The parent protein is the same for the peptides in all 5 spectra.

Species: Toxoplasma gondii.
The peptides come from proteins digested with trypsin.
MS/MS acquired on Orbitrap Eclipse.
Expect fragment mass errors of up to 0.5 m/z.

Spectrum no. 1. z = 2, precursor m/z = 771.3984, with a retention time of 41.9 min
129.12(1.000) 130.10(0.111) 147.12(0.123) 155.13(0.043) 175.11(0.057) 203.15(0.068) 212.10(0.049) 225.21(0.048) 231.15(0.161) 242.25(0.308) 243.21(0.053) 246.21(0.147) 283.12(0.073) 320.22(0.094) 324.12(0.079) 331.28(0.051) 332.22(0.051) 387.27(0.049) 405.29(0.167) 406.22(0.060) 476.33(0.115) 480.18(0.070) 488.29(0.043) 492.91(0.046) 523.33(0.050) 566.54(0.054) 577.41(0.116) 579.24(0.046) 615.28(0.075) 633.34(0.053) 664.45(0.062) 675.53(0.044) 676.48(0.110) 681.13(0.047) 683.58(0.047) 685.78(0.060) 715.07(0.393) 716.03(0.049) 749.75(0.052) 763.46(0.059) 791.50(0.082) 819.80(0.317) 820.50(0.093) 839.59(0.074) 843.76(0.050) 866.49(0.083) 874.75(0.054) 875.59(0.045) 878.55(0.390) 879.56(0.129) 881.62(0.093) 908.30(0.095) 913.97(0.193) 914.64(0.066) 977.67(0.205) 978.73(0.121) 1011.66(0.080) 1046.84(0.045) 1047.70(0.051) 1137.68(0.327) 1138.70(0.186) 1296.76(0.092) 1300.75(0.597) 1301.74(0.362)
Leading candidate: LKYC(cam)VSDVTTEVK
Estimated probability: 99%
Ion assignments:
m/z 129.12: y1-H2O
m/z 1300.75: y11
m/z 715.07: y12²⁺
m/z 878.55: y8
m/z 1301.74: y11 13C
m/z 1137.68: y10
m/z 242.25: b2
m/z 977.67: y9
m/z 1138.70: y10 13C
m/z 405.29: b3
m/z 246.21: y2
m/z 879.56: y8 13C
m/z 147.12: y1
m/z 978.73: y9 13C
m/z 577.41: y5
m/z 476.33: y4
m/z 676.48: y6
m/z 1296.76: b11
m/z 866.49: b7
m/z 791.50: y7
m/z 664.45: b5
m/z 406.22: b3 13C
m/z 225.21: b2-NH3

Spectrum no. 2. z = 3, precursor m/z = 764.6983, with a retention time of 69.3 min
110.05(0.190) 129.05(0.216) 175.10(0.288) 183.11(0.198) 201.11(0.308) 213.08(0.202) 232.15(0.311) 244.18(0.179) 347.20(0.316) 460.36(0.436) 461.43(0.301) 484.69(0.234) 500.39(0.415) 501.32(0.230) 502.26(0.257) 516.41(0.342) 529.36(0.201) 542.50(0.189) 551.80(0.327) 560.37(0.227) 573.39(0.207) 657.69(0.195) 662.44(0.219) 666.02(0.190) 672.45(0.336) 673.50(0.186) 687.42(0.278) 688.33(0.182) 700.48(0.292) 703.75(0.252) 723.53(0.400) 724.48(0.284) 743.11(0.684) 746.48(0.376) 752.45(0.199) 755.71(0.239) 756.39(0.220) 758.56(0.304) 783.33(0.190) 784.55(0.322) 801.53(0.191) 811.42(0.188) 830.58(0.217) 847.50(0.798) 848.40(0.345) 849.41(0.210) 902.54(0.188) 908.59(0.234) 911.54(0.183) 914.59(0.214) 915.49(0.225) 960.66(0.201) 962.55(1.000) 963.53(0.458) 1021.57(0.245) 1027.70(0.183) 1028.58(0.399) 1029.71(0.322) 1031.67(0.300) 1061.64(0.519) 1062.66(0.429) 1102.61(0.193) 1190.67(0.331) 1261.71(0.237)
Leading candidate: TTDNKSAELAAEVDC(cam)NLLDGR
Estimated probability: 99%
Ion assignments:
m/z 962.55: y8
m/z 847.50: y7 or b8
m/z 1061.64: y9
m/z 963.53: y8 13C
m/z 460.36: y4
m/z 1062.66: y9 13C
m/z 723.53: y13²⁺ or b14²⁺
m/z 516.41: b10²⁺
m/z 1190.67: y10
m/z 551.80: b11²⁺
m/z 347.20: y3
m/z 232.15: y2
m/z 700.48: b7-H2O
m/z 175.10: y1 or a2
m/z 687.42: y6
m/z 1261.71: y11
m/z 560.37: b5
m/z 830.58: y7-NH3 or b8-NH3
m/z 573.39: y5
m/z 960.66: b9
m/z 1102.61: b11
m/z 666.02: b13²⁺

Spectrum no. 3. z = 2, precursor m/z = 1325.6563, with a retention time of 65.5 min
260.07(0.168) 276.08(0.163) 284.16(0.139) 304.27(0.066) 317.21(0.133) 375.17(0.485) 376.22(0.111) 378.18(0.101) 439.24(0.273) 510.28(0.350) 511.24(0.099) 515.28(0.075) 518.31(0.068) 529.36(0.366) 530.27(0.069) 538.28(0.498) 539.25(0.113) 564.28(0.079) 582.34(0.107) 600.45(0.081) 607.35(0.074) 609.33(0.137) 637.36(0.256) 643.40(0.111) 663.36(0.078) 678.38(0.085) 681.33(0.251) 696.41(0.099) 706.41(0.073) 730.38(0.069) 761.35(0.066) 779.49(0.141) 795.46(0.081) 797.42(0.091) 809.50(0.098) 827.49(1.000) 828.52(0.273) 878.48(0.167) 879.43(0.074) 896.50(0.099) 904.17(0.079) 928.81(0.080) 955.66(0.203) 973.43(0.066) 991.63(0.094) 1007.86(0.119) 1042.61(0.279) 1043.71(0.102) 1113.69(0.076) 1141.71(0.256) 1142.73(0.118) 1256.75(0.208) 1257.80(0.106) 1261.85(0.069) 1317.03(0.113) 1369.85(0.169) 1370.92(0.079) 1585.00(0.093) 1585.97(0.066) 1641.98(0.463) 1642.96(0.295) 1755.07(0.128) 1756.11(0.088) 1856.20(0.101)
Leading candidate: VC(cam)DYVSATIGSQIDVSKPSNPDAVK
Estimated probability: 99%
Ion assignments:
m/z 827.49: y8
m/z 538.28: b4
m/z 375.17: b3
m/z 1641.98: y16
m/z 529.36: y5
m/z 510.28: a4
m/z 1642.96: y16 13C
m/z 1042.61: y10
m/z 828.52: y8 13C
m/z 637.36: b5
m/z 1141.71: y11
m/z 1256.75: y12
m/z 955.66: y9
m/z 1369.85: y13
m/z 260.07: b2
m/z 878.48: b8-H2O
m/z 609.33: a5
m/z 317.21: y3
m/z 1755.07: y17
m/z 1007.86: y20²⁺
m/z 1142.73: y11 13C
m/z 539.25: b4 13C
m/z 1317.03: precursor-H2O²⁺
m/z 376.22: b3 13C
m/z 643.40: y6
m/z 1257.80: y12 13C
m/z 1043.71: y10 13C
m/z 1856.20: y18
m/z 696.41: a6
m/z 896.50: b8
m/z 809.50: y8-H2O
m/z 991.63: b9-H2O
m/z 1585.00: y15
m/z 1756.11: y17 13C
m/z 795.46: b7
m/z 928.81: y18²⁺
m/z 1370.92: y13 13C
m/z 706.41: b6-H2O
m/z 530.27: y5 13C
m/z 730.38: y7
m/z 1585.97: y15 13C

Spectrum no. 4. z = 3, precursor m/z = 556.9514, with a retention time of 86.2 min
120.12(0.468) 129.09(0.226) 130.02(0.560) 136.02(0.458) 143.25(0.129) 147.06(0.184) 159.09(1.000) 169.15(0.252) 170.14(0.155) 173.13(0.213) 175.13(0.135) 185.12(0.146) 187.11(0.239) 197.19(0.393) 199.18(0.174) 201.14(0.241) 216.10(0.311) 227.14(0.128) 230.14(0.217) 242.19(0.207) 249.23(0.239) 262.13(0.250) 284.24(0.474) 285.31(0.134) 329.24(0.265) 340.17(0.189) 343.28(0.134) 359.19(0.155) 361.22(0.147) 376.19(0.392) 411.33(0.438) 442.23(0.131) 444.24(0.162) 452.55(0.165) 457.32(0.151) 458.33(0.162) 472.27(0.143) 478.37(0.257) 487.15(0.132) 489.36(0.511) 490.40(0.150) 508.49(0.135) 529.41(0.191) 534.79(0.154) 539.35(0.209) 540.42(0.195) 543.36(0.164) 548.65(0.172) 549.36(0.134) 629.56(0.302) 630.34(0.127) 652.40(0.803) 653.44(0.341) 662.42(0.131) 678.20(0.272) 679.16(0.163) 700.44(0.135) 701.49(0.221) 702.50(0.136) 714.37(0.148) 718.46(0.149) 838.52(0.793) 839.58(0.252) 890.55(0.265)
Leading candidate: TNIQFGGLWYLNDK
Estimated probability: 99%
Ion assignments:
m/z 159.09: W immonium
m/z 652.40: y5
m/z 838.52: y6
m/z 489.36: y4
m/z 120.12: F immonium
m/z 136.02: Y immonium
m/z 376.19: y3
m/z 653.44: y5 13C
m/z 216.10: b2
m/z 329.24: b3
m/z 839.58: y6 13C
m/z 262.13: y2
m/z 147.06: y1
m/z 359.19: y3-NH3
m/z 457.32: b4
m/z 490.40: y4 13C
m/z 718.46: b7 or y12-H2O²⁺
m/z 472.27: y4-NH3
m/z 700.44: b7-H2O

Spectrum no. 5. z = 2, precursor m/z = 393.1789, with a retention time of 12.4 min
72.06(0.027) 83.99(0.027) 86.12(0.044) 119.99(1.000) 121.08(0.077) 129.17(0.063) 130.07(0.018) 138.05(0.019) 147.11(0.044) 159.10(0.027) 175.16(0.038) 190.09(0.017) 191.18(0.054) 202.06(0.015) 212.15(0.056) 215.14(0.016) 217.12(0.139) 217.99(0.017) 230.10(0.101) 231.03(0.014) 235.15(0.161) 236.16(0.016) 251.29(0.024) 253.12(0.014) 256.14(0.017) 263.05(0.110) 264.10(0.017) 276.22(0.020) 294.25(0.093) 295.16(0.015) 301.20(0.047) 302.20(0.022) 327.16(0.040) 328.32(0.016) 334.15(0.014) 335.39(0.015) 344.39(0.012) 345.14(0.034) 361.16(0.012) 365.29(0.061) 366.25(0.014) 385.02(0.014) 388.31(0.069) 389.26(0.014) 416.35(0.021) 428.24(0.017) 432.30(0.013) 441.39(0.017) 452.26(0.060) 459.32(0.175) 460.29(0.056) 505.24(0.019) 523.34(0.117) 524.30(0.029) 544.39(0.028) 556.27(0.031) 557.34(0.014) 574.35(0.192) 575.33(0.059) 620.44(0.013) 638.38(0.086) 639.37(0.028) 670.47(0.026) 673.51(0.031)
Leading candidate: FDASAM(ox)K
Estimated probability: 99%
Ion assignments:
m/z 235.15: a2
m/z 523.34: y5
m/z 263.05: b2
m/z 294.25: y2
m/z 638.38: y6
m/z 129.17: y1-H2O
m/z 365.29: y3
m/z 452.26: y4
m/z 147.11: y1
m/z 524.30: y5 13C
m/z 276.22: y2-H2O
m/z 366.25: y3 13C

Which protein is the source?
Eukaryotic porin protein (TGME49_263300, A0A125YUK0).

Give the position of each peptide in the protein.
LKYCVSDVTTEVK (56-68), FDASAMK (152-158), TTDNKSAELAAEVDCNLLDGR (200-220), TNIQFGGLWYLNDK (221-234), VCDYVSATIGSQIDVSKPSNPDAVK (257-281).

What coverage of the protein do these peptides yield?
Out of 290 residues, 80; that is 28%.